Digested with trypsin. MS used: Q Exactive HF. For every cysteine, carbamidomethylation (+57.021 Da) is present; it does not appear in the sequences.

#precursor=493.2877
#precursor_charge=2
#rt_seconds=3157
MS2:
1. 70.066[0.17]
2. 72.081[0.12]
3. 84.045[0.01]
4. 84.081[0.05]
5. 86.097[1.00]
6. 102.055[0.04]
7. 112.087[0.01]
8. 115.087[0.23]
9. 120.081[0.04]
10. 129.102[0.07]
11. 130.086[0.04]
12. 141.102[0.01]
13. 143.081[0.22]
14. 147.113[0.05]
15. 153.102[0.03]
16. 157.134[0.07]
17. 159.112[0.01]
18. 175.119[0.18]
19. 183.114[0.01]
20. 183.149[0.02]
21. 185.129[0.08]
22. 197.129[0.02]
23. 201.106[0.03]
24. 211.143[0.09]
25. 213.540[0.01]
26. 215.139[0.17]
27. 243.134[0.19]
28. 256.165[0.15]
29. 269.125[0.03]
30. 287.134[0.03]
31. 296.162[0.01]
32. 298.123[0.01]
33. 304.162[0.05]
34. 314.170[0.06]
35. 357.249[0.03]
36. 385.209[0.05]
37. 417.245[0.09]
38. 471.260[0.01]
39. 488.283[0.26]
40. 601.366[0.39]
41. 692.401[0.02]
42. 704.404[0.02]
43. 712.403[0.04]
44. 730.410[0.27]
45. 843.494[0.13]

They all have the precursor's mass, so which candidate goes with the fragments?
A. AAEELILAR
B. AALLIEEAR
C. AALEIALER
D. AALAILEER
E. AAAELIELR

C, i.e. AALEIALER.

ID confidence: 99%
Labelled peaks:
175.119	y1
304.162	y2
417.245	y3
488.283	y4
601.366	y5
730.410	y6
843.494	y7
143.081	b2
256.165	b3
385.209	b4
287.134	y2-NH3
471.260	y4-NH3
712.403	y6-H2O
115.087	a2
157.134	AL-CO internal
185.129	AL internal
215.139	LE-CO internal
243.134	LE internal
296.162	ALE-H2O internal
314.170	ALE internal
84.045	immonium E-H2O
86.097	immonium L/I
102.055	immonium E
112.087	immonium R-NH3